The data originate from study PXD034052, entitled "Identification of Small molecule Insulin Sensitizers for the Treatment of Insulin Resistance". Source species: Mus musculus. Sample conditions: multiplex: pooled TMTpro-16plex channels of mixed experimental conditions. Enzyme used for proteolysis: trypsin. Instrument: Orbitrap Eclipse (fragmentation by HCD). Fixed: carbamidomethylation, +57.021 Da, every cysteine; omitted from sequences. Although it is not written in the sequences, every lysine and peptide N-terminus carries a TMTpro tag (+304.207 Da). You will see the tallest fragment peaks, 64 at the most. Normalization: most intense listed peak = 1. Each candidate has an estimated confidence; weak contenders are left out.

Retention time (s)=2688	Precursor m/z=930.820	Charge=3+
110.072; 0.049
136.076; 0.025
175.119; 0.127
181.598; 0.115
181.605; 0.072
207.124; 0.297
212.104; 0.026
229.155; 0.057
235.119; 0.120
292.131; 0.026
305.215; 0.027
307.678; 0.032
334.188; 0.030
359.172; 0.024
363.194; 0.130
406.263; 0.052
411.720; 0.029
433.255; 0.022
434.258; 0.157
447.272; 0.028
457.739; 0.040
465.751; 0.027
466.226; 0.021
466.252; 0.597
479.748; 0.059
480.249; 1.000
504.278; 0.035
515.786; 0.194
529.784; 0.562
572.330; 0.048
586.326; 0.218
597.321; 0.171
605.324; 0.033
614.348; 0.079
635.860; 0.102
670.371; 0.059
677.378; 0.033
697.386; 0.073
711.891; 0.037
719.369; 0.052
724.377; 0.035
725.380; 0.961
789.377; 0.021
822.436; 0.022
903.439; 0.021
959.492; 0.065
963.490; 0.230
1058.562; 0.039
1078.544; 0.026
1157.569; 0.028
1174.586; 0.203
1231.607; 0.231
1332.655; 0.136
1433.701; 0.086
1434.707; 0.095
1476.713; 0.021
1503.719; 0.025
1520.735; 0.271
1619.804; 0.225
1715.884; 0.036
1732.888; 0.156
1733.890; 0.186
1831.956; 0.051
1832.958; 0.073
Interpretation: EYQPHVIVSTTGPNPFNTLTDR (99%)
Monoisotopic mass: 2789.4309 Da | Bond coverage: 17 of 21 | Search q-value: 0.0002 | Species: Mus musculus | Measured neutral mass: 2789.438 Da | Order not fixed by the main ion series: P13-N14, P15-F16, L19-D21
Explained peaks: 110.072 H immonium; 136.076 Y immonium; 175.119 y1; 207.124 PH-CO internal; 212.104 PN internal; 235.119 PH internal; 292.131 YQ internal; 305.215 intact tag; 334.188 PHV internal; 359.172 NPF internal; 406.263 a1; 434.258 b1; 447.272 PHVI internal; 480.249 b5 2+; 504.278 y4; 529.784 b6 2+; 586.326 b7 2+; 597.321 b2; 605.324 y5; 635.860 b8 2+; 670.371 b9-H2O 2+; 697.386 a3; 719.369 y6; 725.380 b3; 822.436 b4; 959.492 b5; 963.490 y8; 1058.562 b6; 1157.569 y10-NH3; 1174.586 y10; 1231.607 y11; 1332.655 y12; 1433.701 y13; 1434.707 y13 isotope; 1503.719 y14-NH3; 1520.735 y14; 1619.804 y15; 1732.888 y16; 1733.890 y16 isotope; 1831.956 y17; 1832.958 y17 isotope